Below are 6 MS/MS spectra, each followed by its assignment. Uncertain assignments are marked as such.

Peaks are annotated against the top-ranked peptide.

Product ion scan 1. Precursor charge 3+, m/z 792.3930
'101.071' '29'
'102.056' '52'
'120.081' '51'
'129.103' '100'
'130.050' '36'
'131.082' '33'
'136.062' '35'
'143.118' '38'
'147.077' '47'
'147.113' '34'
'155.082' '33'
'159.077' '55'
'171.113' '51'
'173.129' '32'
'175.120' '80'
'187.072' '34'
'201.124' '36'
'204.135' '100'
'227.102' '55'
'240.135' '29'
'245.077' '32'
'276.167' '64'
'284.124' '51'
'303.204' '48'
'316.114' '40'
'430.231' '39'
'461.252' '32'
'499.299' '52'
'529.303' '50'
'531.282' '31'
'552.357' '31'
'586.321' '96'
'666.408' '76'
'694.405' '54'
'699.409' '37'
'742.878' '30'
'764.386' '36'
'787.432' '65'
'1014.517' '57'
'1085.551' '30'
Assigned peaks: no ion series assigned
Match: no peptide assigned

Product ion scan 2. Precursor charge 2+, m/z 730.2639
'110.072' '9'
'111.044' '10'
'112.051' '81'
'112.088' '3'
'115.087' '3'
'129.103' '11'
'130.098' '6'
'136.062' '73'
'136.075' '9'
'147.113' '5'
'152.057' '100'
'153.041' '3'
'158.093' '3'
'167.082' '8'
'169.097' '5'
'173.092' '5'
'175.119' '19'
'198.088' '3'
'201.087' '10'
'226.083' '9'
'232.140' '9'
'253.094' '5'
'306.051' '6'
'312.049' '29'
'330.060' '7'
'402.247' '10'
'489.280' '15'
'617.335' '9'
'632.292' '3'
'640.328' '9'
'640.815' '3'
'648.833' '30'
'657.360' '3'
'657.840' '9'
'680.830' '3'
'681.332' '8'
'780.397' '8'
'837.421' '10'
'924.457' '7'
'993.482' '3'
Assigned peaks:
112.09,imm. R-17
136.08,imm. Y
158.09,y1-17
175.12,y1
232.14,y2
402.25,y4
489.28,y5
617.34,y6
780.40,y7
837.42,y8
924.46,y9
993.48,y10-98
Match: S(ph)NSS(ph)SGYQSGLGR [toss-up, 55%] or SNS(ph)S(ph)SGYQSGLGR [long shot, 20%] or S(ph)NS(ph)SSGYQSGLGR [long shot, 20%]
The doubt is over which residue is modified.

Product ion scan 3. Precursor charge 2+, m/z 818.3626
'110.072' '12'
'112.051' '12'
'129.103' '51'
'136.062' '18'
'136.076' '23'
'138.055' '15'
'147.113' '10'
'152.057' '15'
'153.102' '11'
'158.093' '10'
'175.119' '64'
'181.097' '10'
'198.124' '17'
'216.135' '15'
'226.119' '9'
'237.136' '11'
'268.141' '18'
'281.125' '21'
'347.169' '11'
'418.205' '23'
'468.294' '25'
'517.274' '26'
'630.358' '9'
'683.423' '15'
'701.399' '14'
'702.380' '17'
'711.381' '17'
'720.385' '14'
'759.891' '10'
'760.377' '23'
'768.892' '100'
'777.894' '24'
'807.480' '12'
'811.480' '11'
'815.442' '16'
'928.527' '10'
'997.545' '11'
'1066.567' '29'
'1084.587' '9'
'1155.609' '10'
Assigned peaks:
158.09,y1-17
175.12,y1
198.12,b2-18
216.14,b2
347.17,y3
418.21,y4
517.27,y5
630.36,y6
701.40,y7
815.44,y8
928.53,y9
997.55,y10-98
1084.59,y11-98
1155.61,y12-98
Match: KSS(ph)ASS(ph)LNAIVAGDR [likely, 65%] or KS(ph)SASS(ph)LNAIVAGDR [long shot, 15%] or KSS(ph)AS(ph)SLNAIVAGDR [long shot, 10%]
The doubt is over which residue is modified.

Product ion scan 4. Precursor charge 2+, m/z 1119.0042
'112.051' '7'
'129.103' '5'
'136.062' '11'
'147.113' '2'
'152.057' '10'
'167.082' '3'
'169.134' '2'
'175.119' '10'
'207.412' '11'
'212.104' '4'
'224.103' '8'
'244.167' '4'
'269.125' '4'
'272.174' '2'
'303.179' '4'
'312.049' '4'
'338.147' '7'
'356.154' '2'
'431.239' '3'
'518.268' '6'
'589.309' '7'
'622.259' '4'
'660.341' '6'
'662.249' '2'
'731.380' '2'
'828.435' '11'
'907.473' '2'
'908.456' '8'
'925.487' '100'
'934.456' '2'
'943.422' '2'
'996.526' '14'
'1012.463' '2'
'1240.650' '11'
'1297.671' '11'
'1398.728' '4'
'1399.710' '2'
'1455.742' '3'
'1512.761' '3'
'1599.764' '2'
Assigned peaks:
175.12,y1
269.13,int PGN
303.18,y2
356.15,int PGNS
431.24,y3
518.27,y4
589.31,y5
660.34,y6
731.38,y7
828.44,y8
907.47,y9-18
908.46,y9-17
925.49,y9
934.46,y20(2+)
996.53,y10
1240.65,y12
1297.67,y13
1398.73,y14
1399.71,y14 M+1
1455.74,y15
1512.76,y16
Match: TTS(ph)PGNSGGTGPFAPPAAASQQR [likely, 75%] or TT(ph)SPGNSGGTGPFAPPAAASQQR [long shot, 10%] or T(ph)TSPGNSGGTGPFAPPAAASQQR [long shot, 10%]
The doubt is over which residue is modified.

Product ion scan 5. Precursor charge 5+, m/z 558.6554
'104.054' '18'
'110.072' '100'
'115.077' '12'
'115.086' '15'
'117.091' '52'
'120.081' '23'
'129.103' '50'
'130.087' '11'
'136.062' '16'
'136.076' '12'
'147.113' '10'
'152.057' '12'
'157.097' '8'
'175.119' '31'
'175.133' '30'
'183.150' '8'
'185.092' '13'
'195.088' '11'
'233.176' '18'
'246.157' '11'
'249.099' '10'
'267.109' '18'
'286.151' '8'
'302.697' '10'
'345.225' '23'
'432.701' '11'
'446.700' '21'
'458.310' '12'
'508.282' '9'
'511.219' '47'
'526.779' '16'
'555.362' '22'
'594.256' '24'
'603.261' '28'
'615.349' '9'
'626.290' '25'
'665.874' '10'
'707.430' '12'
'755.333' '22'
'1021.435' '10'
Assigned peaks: no ion series assigned
Match: none found

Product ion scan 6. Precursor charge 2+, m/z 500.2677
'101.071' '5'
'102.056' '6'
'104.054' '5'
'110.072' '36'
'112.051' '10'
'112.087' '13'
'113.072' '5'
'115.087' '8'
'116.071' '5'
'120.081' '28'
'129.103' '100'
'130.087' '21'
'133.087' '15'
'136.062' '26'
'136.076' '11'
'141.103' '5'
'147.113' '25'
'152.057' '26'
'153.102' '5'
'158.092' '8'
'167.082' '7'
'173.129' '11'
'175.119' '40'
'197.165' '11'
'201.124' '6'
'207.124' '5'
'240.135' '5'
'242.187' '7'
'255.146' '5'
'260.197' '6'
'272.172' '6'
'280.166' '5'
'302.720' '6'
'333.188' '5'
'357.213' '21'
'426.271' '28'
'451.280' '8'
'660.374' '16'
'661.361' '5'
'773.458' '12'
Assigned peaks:
120.08,imm. F
129.10,y1-18
130.09,y1-17
147.11,y1
242.19,b2
260.20,y2
426.27,y4-98
451.28,p-98(2+)
660.37,y6-98
773.46,y7-98
Match: KLSFPS(ph)LK [likely, 70%] or KLS(ph)FPSLK [long shot, 30%]
The doubt is over which residue is modified.

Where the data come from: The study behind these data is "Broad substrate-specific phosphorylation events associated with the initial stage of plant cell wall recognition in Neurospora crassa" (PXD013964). Species of origin: Neurospora crassa. Measurements were performed with Q Exactive as the instrument.